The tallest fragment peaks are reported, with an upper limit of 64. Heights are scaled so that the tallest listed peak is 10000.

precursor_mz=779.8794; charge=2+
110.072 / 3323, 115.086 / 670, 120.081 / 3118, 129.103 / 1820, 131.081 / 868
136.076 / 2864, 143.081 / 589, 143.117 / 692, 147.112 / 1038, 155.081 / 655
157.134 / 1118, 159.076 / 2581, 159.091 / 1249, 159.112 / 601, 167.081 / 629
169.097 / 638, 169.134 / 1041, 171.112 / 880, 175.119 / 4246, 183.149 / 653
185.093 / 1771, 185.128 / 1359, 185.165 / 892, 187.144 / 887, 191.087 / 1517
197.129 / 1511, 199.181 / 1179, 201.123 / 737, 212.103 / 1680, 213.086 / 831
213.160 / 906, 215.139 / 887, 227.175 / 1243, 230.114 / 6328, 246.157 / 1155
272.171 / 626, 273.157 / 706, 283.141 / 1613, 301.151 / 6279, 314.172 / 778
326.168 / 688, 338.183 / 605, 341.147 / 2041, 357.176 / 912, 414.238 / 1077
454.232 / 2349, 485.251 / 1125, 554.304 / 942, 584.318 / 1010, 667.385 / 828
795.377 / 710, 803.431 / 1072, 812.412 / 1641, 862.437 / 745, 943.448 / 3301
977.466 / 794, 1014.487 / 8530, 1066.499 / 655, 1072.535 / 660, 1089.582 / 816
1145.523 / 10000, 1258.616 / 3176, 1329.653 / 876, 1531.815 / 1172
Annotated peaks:
175.119	y1+ +R
338.183	y2+ +Y
485.251	y3+ +F
584.318	y4+ +V
812.412	y6+ +NN
943.448	y7+ +M
1014.487	y8+ +A
1145.523	y9+ +M
1258.616	y10+ +I
1329.653	y11+ +A
159.076	b2+ +SA
230.114	b3+ +A
301.151	b4+ +A
414.238	b5+ +I
795.377	y6-NH3+
212.103	b3-H2O+
283.141	b4-H2O+
131.081	a2+
273.157	a4+
115.086	AA-CO internal
143.081	AA internal
157.134	AI-CO internal
185.128	AI internal
120.081	imm F
136.076	imm Y
Proposed peptide: SAAAIMAMNNVFYR
Reliability: 0.99
Modifications: none
Molecular formula: C68H107N19O19S2
Monoisotopic mass: 1557.7432 Da
Error: +0.7 ppm
Protein match: Alkyl hydroperoxide reductase AhpD (ahpD2, A0ABY3Z023)
Residues whose order the peaks leave open: S1-A2

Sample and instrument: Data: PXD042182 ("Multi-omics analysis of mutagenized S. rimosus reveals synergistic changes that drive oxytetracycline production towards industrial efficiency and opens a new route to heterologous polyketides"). The specimen is from Streptomyces rimosus subsp. rimosus. Recorded for this sample: material: cells. Peptides were generated by digestion with trypsin. Instrument: Q Exactive HF. Where isotope peaks gave a fragment's charge, it was converted to its singly charged m/z.